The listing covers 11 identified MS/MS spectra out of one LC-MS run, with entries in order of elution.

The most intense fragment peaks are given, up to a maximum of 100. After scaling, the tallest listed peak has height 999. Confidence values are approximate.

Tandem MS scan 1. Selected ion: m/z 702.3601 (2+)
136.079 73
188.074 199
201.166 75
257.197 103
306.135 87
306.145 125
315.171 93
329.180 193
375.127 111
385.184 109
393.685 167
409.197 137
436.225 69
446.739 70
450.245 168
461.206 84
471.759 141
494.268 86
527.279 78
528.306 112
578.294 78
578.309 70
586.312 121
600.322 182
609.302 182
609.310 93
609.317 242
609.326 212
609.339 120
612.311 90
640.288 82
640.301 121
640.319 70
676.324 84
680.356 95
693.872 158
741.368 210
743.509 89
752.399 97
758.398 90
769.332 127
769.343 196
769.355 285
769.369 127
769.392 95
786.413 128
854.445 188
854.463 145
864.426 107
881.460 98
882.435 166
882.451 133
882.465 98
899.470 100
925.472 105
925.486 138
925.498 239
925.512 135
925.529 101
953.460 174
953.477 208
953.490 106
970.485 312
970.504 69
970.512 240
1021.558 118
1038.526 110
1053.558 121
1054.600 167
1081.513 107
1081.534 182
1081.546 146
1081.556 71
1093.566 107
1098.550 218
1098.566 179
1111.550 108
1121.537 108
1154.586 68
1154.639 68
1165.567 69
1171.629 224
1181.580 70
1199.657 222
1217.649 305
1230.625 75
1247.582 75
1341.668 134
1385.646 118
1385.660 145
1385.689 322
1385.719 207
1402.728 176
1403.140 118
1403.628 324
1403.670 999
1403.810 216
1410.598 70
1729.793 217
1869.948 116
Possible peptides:
1) RTRNEELAQTW	high, 99%
Formula: C59H94N20O20
Monoisotopic mass: 1402.6953 Da
Mass error: +7.3 ppm
Neutral mass: 1402.706 Da
Peak assignments: 306.145 y2 | 329.180 b5(2+) | 385.184 b6-NH3(2+) | 393.685 b6(2+) | 450.245 b7(2+) | 528.306 b4 | 600.322 b10(2+) | 640.319 b5-NH3 | 693.872 parent-NH3(2+) | 758.398 a6 | 769.355 b6-NH3 | 786.413 b6 | 881.460 b7-H2O | 882.435 b7-NH3 | 882.465 b7-H2O isotope | 899.470 b7 | 953.477 b8-NH3 | 970.504 b8 | 1081.534 b9-NH3 | 1098.566 b9 | 1171.629 a10 | 1181.580 b10-H2O | 1199.657 b10 | 1230.625 y10-NH3 | 1247.582 y10

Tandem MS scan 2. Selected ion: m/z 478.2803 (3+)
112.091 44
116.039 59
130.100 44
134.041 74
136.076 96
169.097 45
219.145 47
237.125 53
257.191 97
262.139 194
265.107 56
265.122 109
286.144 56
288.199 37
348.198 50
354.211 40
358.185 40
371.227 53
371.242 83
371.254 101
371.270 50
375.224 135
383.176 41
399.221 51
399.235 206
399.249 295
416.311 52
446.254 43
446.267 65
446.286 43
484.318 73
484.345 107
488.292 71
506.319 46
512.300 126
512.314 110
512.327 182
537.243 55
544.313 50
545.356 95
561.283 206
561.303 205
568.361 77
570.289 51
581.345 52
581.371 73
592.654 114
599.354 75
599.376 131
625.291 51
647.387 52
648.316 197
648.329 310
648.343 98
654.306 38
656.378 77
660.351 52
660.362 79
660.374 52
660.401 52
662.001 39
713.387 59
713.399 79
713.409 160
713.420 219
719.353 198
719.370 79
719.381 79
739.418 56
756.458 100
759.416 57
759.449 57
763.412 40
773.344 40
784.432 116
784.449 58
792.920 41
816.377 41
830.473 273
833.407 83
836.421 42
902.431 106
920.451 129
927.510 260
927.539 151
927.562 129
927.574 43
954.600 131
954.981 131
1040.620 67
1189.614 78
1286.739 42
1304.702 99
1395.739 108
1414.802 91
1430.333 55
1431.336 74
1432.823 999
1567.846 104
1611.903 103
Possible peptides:
1) KTYLPAVDEKLR	fairly high, 90%
Formula: C65H109N17O19
Monoisotopic mass: 1431.8086 Da
Mass error: +7.3 ppm
Neutral mass: 1431.819 Da
Peak assignments: 112.091 R-NH3 immonium | 136.076 Y immonium | 288.199 y2 | 371.227 y6-H2O(2+) | 416.311 y3 | 488.292 b4-H2O | 506.319 b4 | 512.300 y9-NH3(2+) | 545.356 y4 | 656.378 b6-H2O | 660.362 y5 | 756.458 b7-NH3 | 759.449 y6 | 830.473 y7 | 927.539 y8 | 1040.620 y9 | 1286.739 y11-H2O | 1304.702 y11 | 1432.823 parent

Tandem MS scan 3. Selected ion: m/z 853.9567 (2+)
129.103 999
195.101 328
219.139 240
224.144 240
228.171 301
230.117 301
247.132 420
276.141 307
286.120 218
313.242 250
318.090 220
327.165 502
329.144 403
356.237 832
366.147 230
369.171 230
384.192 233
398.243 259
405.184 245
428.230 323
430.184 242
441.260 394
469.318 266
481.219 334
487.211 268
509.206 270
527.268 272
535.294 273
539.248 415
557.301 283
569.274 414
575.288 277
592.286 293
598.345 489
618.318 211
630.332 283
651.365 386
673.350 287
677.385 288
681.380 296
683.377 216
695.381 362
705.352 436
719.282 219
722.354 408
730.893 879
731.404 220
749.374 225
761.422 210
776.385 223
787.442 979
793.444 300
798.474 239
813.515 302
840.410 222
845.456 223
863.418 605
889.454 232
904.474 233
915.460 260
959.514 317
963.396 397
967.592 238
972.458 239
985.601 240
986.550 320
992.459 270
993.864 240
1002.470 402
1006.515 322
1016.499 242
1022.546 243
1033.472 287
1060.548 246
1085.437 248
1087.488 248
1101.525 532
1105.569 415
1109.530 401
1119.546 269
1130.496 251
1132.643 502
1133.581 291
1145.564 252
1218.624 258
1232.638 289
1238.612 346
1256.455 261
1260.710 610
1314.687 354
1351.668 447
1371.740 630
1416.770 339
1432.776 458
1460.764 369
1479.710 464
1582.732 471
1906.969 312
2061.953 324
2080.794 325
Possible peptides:
1) VKQIESKTAFQEALD	high, 99%
Formula: C75H123N19O26
Monoisotopic mass: 1705.8887 Da
Mass error: +6.0 ppm
Neutral mass: 1705.899 Da
Peak assignments: 228.171 b2 | 247.132 y2 | 329.144 internal-QEA | 356.237 b3 | 398.243 b7-H2O(2+) | 405.184 internal-FQE | 469.318 b4 | 575.288 y5 | 598.345 b5 | 695.381 b12(2+) | 722.354 y6 | 730.893 b13(2+) | 731.404 b13(2+) isotope | 776.385 y7-NH3 | 787.442 b14(2+) | 813.515 b7 | 845.456 parent-NH3(2+) | 967.592 b9-H2O | 985.601 b9 | 1022.546 y9 | 1109.530 y10 | 1132.643 b10 | 1238.612 y11 | 1260.710 b11 | 1351.668 y12 | 1371.740 b12-H2O | 1460.764 b13 | 1479.710 y13

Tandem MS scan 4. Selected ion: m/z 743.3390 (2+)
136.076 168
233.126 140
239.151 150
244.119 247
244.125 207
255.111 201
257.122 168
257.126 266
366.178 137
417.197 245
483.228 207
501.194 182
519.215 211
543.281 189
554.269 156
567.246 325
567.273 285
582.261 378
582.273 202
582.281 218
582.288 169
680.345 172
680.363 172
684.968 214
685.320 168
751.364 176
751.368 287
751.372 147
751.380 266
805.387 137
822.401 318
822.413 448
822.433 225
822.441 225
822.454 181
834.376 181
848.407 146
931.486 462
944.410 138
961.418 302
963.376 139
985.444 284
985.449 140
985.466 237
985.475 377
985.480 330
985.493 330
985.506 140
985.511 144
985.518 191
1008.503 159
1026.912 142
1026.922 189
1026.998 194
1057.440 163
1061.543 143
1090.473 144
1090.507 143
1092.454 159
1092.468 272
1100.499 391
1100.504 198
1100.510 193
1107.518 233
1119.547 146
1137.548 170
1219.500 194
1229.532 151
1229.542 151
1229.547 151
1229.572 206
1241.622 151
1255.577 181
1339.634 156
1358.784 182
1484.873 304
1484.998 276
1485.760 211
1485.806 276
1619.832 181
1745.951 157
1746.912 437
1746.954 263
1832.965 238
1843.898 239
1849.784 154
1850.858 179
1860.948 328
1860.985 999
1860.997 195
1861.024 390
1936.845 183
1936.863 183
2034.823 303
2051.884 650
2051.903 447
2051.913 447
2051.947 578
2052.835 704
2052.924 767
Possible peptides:
1) AGQEDYAAIRDNY	fairly high, 90%
Formula: C63H92N18O24
Monoisotopic mass: 1484.6532 Da
Mass error: +6.9 ppm
Neutral mass: 1484.663 Da
Peak assignments: 136.076 Y immonium | 257.126 b3 | 501.194 b5 | 567.246 y4 | 680.345 y5 | 751.372 y6 | 805.387 y7-NH3 | 822.413 y7 | 985.475 y8 | 1100.499 y9 | 1229.542 y10

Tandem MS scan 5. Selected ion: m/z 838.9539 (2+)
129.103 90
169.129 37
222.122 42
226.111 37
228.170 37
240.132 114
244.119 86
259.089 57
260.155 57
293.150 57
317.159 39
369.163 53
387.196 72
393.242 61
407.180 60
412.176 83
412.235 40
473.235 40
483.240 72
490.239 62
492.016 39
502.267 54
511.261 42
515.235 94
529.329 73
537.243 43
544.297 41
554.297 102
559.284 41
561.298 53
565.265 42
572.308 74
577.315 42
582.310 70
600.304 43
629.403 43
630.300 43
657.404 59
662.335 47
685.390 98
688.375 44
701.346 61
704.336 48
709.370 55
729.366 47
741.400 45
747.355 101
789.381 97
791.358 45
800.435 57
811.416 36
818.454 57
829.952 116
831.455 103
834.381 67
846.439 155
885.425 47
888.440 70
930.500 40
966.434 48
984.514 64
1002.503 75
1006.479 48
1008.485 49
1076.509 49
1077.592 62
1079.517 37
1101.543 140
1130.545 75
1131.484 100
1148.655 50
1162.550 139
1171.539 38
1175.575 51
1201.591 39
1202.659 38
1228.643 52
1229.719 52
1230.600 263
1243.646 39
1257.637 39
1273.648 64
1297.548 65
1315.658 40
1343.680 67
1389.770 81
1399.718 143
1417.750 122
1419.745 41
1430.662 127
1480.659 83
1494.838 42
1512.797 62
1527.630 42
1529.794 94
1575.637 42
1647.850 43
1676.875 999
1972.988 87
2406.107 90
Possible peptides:
1) EKGDVAFVKDQTVIQ	fairly high, 90%
Formula: C74H121N19O25
Monoisotopic mass: 1675.8781 Da
Mass error: +9.0 ppm
Neutral mass: 1675.893 Da
Peak assignments: 240.132 b2-H2O | 260.155 y2 | 412.176 b4-H2O | 473.235 internal-KDQT | 511.261 b5-H2O | 572.308 a6 | 582.310 b6-H2O | 600.304 b6 | 701.346 y13-H2O(2+) | 709.370 b13(2+) | 729.366 b7-H2O | 747.355 b7 | 829.952 parent-H2O(2+) | 831.455 y7 | 846.439 b8 | 930.500 y8 | 1077.592 y9 | 1148.655 y10 | 1229.719 y11-H2O | 1399.718 b13-H2O | 1417.750 b13 | 1419.745 y13 | 1512.797 b14-H2O | 1529.794 y14-H2O | 1676.875 parent

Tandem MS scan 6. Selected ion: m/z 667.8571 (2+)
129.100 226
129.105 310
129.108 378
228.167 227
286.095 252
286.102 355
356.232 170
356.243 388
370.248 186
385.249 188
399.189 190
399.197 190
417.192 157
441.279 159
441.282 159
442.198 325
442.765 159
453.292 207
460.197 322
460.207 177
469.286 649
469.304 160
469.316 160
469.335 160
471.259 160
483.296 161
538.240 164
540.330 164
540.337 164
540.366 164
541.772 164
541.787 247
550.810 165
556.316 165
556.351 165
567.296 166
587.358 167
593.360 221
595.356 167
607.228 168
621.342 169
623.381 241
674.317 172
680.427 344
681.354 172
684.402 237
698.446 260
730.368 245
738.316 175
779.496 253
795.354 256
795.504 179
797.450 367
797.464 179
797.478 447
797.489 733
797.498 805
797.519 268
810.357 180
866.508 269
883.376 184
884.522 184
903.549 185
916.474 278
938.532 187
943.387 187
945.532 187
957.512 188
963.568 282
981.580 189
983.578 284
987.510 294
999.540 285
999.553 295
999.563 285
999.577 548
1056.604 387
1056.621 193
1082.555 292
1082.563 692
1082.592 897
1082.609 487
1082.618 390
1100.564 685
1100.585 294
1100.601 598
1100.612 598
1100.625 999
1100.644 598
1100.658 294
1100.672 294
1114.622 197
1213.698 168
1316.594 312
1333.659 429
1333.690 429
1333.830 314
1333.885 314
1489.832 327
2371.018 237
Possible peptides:
1) VKQIATGVSDTIC	high, 99%
Formula: C56H99N15O20S
Monoisotopic mass: 1333.6912 Da
Mass error: +6.4 ppm
Neutral mass: 1333.700 Da
Peak assignments: 228.167 b2 | 356.232 b3 | 442.765 b9(2+) | 469.316 b4 | 540.366 b5 | 541.787 b11-H2O(2+) | 550.810 b11(2+) | 623.381 b6-H2O | 680.427 b7-H2O | 779.496 b8-H2O | 795.354 y8 | 797.489 b8 | 866.508 b9-H2O | 884.522 b9 | 999.553 b10 | 1082.592 b11-H2O | 1100.601 b11 | 1213.698 b12

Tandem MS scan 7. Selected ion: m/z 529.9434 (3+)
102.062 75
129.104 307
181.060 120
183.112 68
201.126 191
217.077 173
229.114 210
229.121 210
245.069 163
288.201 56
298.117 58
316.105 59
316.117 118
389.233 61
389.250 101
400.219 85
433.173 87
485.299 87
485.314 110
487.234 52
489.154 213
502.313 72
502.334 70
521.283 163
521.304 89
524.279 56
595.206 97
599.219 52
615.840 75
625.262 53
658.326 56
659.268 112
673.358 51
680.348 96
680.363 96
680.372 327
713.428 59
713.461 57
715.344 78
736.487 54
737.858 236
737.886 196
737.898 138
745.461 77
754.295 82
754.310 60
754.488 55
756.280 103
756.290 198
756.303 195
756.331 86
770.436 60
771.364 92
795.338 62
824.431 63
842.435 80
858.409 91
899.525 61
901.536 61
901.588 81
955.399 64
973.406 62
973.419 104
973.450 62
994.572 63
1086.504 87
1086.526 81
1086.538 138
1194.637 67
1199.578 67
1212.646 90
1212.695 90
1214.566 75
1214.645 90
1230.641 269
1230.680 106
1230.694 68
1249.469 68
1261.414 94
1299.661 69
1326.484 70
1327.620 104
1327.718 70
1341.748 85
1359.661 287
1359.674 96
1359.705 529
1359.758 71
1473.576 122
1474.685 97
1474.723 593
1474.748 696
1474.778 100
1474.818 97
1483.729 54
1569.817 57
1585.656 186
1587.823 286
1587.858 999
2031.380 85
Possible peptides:
1) IDEAEEGVKDLKIE	high, 99%
Formula: C68H114N16O27
Monoisotopic mass: 1586.8039 Da
Mass error: +2.8 ppm
Neutral mass: 1586.808 Da
Peak assignments: 201.126 a2 | 229.121 b2 | 316.117 internal-DEA | 389.233 y3 | 400.219 internal-GVKD | 485.299 y4-NH3 | 485.314 internal-KDLK | 502.334 y4 | 524.279 parent-NH3(3+) | 615.840 y11(2+) | 680.348 y12(2+) | 737.858 y13(2+) | 745.461 y6 | 901.536 y8 | 1086.504 b10 | 1199.578 b11 | 1212.646 y11-H2O | 1230.641 y11 | 1327.718 b12 | 1359.705 y12 | 1474.723 y13 | 1587.823 parent

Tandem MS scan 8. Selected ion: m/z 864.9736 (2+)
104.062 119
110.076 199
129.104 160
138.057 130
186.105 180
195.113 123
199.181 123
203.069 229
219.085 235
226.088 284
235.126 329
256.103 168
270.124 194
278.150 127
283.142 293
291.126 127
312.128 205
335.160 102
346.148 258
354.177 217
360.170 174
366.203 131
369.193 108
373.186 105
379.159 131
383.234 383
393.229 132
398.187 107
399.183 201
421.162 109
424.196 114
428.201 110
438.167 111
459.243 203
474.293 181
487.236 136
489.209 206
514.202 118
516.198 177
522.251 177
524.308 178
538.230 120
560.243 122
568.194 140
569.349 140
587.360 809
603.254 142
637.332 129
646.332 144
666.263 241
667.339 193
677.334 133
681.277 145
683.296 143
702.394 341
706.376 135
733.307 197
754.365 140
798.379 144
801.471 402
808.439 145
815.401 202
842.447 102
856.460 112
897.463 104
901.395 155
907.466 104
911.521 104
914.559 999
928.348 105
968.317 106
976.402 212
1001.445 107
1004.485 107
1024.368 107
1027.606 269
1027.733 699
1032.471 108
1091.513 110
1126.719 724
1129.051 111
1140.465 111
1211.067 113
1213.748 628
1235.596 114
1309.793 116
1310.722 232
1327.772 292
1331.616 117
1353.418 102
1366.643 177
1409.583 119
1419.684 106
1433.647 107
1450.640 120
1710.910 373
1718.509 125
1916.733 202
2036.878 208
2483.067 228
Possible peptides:
1) DSAQNSVIIVDKNGRL	high, 99%
Formula: C72H125N23O26
Monoisotopic mass: 1727.9166 Da
Mass error: +9.3 ppm
Neutral mass: 1727.933 Da
Peak assignments: 203.069 b2 | 256.103 b3-H2O | 516.198 b5 | 587.360 y5 | 603.254 b6 | 702.394 y6 | 798.379 b8-NH3 | 801.471 y7 | 815.401 b8 | 856.460 parent-NH3(2+) | 914.559 y8 | 1027.606 y9 | 1126.719 y10 | 1213.748 y11 | 1309.793 y12-H2O | 1310.722 y12-NH3 | 1327.772 y12

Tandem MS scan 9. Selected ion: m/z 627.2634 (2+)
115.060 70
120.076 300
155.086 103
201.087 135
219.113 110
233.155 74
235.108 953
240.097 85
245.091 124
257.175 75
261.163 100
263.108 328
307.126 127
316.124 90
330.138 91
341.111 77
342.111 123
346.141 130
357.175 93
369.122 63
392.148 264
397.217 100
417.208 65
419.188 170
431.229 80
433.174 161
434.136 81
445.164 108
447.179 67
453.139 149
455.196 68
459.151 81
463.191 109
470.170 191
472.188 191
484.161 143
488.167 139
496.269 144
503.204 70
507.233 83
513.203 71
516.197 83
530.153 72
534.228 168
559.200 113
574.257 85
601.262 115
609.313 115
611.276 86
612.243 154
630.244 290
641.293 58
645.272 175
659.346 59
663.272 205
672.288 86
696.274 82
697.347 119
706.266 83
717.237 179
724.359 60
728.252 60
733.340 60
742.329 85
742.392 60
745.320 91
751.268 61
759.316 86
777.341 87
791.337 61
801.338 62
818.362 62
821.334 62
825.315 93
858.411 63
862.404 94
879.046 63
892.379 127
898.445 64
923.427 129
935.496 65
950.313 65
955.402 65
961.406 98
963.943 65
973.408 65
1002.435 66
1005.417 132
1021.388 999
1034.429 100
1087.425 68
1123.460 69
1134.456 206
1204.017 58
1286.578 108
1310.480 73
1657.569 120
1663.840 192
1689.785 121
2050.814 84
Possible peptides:
1) DFEAAEDNELT	fairly high, 90%
Formula: C52H76N12O24
Monoisotopic mass: 1252.5095 Da
Mass error: +2.2 ppm
Neutral mass: 1252.512 Da
Peak assignments: 233.155 y2 | 235.108 a2 | 245.091 b2-H2O | 263.108 b2 | 316.124 internal-AED | 392.148 b3 | 445.164 b4-H2O | 463.191 b4 | 488.167 internal-EDNE | 516.197 b5-H2O | 534.228 b5 | 574.257 y5-NH3 | 645.272 b6-H2O | 663.272 b6 | 791.337 y7 | 862.404 y8 | 892.379 b8 | 973.408 y9-H2O | 1021.388 b9 | 1134.456 b10

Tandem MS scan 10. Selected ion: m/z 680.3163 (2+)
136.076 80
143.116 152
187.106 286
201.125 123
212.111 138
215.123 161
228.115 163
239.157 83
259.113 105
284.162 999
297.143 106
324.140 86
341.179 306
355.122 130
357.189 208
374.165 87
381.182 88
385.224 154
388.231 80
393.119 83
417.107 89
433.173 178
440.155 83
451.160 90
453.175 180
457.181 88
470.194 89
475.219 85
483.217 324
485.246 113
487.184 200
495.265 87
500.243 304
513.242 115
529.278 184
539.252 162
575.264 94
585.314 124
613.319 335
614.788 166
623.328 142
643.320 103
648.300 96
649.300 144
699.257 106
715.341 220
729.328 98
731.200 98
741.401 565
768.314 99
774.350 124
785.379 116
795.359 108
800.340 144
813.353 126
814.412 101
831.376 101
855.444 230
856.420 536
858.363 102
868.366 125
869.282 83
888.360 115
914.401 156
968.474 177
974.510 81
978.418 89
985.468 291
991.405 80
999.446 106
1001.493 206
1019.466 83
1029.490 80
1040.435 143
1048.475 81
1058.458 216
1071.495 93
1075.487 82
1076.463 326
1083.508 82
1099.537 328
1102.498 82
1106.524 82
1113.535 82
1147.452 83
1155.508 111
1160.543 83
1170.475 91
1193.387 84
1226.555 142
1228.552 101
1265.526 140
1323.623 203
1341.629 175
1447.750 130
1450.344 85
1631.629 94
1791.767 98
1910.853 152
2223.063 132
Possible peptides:
1) GINGTSDWTSGPPA	fairly high, 90%
Formula: C58H86N16O22
Monoisotopic mass: 1358.6103 Da
Mass error: +5.7 ppm
Neutral mass: 1358.618 Da
Peak assignments: 143.116 a2 | 187.106 y2 | 284.162 y3 | 341.179 y4 | 513.242 b6-NH3 | 529.278 y6 | 715.341 y7 | 813.353 b8-H2O | 831.376 b8 | 914.401 b9-H2O | 1019.466 b10 | 1048.475 a11 | 1058.458 b11-H2O | 1075.487 y11 | 1076.463 b11 | 1155.508 b12-H2O

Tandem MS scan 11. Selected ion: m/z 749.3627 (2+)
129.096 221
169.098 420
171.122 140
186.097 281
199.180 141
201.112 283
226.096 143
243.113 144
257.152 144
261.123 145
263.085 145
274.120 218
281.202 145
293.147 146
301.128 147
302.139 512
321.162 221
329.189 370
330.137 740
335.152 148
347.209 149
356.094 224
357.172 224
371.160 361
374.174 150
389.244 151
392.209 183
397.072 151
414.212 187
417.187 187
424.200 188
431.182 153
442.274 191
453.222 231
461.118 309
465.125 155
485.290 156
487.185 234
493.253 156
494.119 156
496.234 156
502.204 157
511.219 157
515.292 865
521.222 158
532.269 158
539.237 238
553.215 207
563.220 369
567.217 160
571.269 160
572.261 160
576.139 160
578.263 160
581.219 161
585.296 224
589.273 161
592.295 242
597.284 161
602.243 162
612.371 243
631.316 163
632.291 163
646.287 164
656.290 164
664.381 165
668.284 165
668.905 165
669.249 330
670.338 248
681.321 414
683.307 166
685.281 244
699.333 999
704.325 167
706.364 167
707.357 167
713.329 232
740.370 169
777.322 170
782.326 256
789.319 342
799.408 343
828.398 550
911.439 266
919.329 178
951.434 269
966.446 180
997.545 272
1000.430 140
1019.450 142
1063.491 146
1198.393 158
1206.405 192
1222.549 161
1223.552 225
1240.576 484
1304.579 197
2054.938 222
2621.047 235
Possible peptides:
1) DDVILNEPSADAPAA	fairly high, 90%
Formula: C63H100N16O26
Monoisotopic mass: 1496.6995 Da
Mass error: +7.6 ppm
Neutral mass: 1496.711 Da
Peak assignments: 302.139 a3 | 329.189 y4 | 330.137 b3 | 371.160 internal-PSAD | 670.338 b6 | 681.321 y8-H2O | 699.333 y8 | 740.370 parent-H2O(2+) | 799.408 b7 | 828.398 y9 | 966.446 b9-NH3 | 1222.549 b12-H2O | 1223.552 b12-NH3 | 1240.576 b12

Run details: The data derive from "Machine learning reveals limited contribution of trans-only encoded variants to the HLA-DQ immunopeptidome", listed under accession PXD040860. The biological material was derived from Homo sapiens. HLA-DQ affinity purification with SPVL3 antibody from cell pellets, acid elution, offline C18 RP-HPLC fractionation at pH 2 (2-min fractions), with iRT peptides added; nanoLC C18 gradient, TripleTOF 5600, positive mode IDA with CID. Sample details: run type: fraction series; strain: IHW09063; material: HLA-homozygous B lymphoblastoid cells; medium: RPMI with 15% fetal bovine serum and sodium pyruvate; extract: HLA-DQ-bound peptides (SPVL3 antibody affinity eluate); fraction: RP-HPLC fraction 19. Protease: none. The experiment used TripleTOF 5600 as its mass spectrometer.